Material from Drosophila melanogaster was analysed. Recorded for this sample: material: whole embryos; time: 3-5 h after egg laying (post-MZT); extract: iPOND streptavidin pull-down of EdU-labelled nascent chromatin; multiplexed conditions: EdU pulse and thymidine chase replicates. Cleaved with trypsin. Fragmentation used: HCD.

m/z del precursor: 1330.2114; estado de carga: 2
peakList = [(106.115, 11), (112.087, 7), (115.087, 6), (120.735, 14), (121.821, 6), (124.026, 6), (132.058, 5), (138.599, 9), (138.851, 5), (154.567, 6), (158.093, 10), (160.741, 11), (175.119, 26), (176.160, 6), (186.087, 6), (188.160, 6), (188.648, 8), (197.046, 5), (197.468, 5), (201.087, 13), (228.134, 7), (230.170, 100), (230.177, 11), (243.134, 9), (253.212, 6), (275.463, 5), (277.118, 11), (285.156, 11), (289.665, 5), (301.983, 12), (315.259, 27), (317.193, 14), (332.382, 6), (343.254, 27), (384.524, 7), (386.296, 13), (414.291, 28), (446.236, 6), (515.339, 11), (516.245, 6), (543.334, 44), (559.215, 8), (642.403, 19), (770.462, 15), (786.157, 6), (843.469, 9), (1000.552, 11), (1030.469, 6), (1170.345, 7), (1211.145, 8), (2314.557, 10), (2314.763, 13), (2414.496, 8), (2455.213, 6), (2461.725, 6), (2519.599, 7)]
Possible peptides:
  [TMT6plex]-LAEVQTELANIEFENGILEAAR (0.90)
Modifications: a TMT 6/10/11-plex tag on the N-terminus | Calculated mass: 2658.4068 Da | Error: +0.6 ppm | Bonds covered: 10 of 21 | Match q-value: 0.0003 | Taxon: Drosophila melanogaster | Specificity: one end was not made by the enzyme
Annotated peaks:
ion	m/z
imm(R-NH3)	112.087
y1-NH3	158.093
y1	175.119
tag ion	230.170
NGI internal	285.156
a1	315.259
y3	317.193
b1	343.254
a2	386.296
b2	414.291
y4	446.236
a3	515.339
b3	543.334
b4	642.403
b5	770.462
y8	843.469
b7	1000.552